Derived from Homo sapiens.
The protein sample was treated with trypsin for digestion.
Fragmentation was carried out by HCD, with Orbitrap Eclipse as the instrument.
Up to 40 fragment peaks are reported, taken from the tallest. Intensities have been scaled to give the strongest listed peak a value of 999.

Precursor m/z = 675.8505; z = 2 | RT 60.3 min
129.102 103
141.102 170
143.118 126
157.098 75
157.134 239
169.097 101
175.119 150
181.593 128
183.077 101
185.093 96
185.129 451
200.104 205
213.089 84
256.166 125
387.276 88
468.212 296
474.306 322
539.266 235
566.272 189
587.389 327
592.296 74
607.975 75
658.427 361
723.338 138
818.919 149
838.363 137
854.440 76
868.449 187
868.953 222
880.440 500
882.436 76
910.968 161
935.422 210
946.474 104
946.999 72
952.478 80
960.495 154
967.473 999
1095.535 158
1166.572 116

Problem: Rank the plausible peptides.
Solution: LAAQSC(+119.00)ALSLVR
Assignment confidence: good
Alternative assignments: none in contention

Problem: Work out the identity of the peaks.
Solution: 157.134 a2+ | 175.119 y1+ | 185.129 b2+ | 200.104 int AQ | 256.166 b3+ | 387.276 y3+ | 474.306 y4+ | 539.266 y9-H2O++ | 587.389 y5+ | 658.427 y6+ | 880.440 y7+ | 967.473 y8+ | 1095.535 y9+ | 1166.572 y10+